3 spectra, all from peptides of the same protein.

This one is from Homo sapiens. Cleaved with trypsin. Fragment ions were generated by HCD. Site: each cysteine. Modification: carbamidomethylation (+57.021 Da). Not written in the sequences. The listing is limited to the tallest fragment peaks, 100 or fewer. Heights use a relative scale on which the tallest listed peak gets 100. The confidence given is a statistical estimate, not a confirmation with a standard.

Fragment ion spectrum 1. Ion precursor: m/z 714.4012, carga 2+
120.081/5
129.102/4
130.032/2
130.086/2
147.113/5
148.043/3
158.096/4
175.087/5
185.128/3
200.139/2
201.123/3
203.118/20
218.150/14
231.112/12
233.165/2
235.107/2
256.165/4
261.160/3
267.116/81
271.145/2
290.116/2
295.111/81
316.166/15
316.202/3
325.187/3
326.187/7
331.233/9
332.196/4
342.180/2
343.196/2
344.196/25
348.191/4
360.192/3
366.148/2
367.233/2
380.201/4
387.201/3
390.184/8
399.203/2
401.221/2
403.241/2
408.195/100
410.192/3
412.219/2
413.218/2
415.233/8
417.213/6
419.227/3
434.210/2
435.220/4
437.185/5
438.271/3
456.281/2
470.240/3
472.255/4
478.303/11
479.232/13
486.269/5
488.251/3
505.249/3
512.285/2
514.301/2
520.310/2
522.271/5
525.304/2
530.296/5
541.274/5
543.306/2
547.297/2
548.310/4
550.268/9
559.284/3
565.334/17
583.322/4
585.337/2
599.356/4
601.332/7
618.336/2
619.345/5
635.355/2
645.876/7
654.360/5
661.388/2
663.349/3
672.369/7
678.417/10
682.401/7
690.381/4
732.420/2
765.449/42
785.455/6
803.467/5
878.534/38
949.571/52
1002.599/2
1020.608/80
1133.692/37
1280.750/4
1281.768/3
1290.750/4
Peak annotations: 120.081 (imm F); 129.102 (y1-H2O); 130.086 (y1-NH3); 147.113 (y1); 185.128 (int. LA); 200.139 (y2-H2O); 201.123 (y2-NH3); 218.150 (y2); 231.112 (b2-CH4SO); 233.165 (int. FL-CO); 235.107 (int. SF); 256.165 (int. LAA); 261.160 (int. FL); 267.116 (a2); 295.111 (b2); 331.233 (y3); 332.196 (int. FLA); 343.196 (int. AALS); 344.196 (b3-CH4SO); 348.191 (int. LSF); 380.201 (a3); 390.184 (b3-H2O); 408.195 (b3); 415.233 (b4-CH4SO); 419.227 (int. SFIA); 435.220 (int. SLSF); 478.303 (y4); 479.232 (b4); 486.269 (b5-CH4SO); 522.271 (a5); 548.310 (y5-NH3); 550.268 (b5); 565.334 (y5); 599.356 (b6-CH4SO); 635.355 (a6); 661.388 (y6-NH3); 663.349 (b6); 678.417 (y6); 682.401 (prec-CH4SO++); 765.449 (y7); 878.534 (y8); 949.571 (y9); 1002.599 (y10-H2O); 1020.608 (y10); 1133.692 (y11); 1280.750 (y12)
Candidate: M[+15.9949]FLAALSLSFIAK
Posterior probability: 99%

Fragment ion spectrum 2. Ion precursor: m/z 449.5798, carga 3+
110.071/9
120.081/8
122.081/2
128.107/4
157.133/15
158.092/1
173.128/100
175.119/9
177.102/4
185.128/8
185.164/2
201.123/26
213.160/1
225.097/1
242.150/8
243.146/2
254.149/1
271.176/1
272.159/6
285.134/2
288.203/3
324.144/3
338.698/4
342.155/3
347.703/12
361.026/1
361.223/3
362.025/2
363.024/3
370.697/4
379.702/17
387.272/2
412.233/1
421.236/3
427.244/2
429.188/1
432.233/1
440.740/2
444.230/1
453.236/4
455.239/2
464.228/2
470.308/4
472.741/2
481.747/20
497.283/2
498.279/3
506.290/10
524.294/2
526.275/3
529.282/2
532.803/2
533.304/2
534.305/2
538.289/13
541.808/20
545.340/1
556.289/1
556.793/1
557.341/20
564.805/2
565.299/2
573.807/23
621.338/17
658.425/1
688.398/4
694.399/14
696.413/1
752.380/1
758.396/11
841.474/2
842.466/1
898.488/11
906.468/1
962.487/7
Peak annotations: 110.071 (imm H); 120.081 (imm F); 157.133 (int. LA-CO); 158.092 (y1-NH3); 173.128 (a2); 175.119 (y1); 185.128 (int. LA); 185.164 (int. VI-CO); 201.123 (b2); 213.160 (int. VI); 225.097 (int. HS); 242.150 (int. ALG); 254.149 (b3-H2O); 271.176 (y2-NH3); 272.159 (b3); 285.134 (int. FH); 288.203 (y2); 342.155 (int. GFH); 347.703 (y6-CH4SO++); 370.697 (y6-H2O++); 379.702 (y6++); 387.272 (y3); 421.236 (y7-CH4SO++); 429.188 (int. GFHS); 444.230 (y7-H2O++); 453.236 (y7++); 455.239 (int. LGFH); 470.308 (y4-CH4SO); 472.741 (y8-H2O++); 481.747 (y8++); 506.290 (y9-CH4SO++); 529.282 (y9-H2O++); 534.305 (y4); 538.289 (y9++); 541.808 (y10-CH4SO++); 557.341 (y5-CH4SO); 564.805 (y10-H2O++); 565.299 (y10-NH3++); 573.807 (y10++); 621.338 (y5); 694.399 (y6-CH4SO); 758.396 (y6); 898.488 (y8-CH4SO); 962.487 (y8)
Candidate: SLALGFHSM[+15.9949]VIR
Posterior probability: 99%

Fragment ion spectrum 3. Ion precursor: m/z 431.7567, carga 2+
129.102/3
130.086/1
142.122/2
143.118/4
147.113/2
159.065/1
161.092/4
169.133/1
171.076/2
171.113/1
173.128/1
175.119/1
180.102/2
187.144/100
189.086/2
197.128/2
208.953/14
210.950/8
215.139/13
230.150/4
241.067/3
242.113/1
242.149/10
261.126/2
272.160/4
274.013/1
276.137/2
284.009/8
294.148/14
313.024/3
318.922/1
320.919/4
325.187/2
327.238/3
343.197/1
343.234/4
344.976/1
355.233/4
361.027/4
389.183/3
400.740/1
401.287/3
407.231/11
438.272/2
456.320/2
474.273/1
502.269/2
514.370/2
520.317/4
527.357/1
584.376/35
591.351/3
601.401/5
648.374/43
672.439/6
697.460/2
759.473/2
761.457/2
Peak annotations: 129.102 (y1-H2O); 130.086 (y1-NH3); 143.118 (int. LG-CO); 147.113 (y1); 171.113 (int. LG); 187.144 (a2); 197.128 (b2-H2O); 215.139 (b2); 230.150 (y2-CH4SO); 242.149 (int. LGA); 261.126 (int. IM[+15.9949]); 272.160 (b3); 276.137 (y2-H2O); 294.148 (y2); 325.187 (b4-H2O); 343.197 (b4); 343.234 (y3-CH4SO); 355.233 (int. LGAI); 407.231 (y3); 438.272 (b5-H2O); 456.320 (y4-CH4SO); 520.317 (y4); 527.357 (y5-CH4SO); 584.376 (y6-CH4SO); 591.351 (y5); 648.374 (y6); 697.460 (y7-CH4SO); 761.457 (y7)
Candidate: TLGAIIM[+15.9949]K
Posterior probability: 99%

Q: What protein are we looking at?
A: Solute carrier organic anion transporter family member 1B1 (SLCO1B1, Q9Y6L6).

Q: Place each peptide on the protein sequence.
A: MFLAALSLSFIAK (29-41), TLGAIIMK (42-49), SLALGFHSMVIR (569-580).

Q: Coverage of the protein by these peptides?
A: They cover 5% of the protein, 33 of its 691 residues.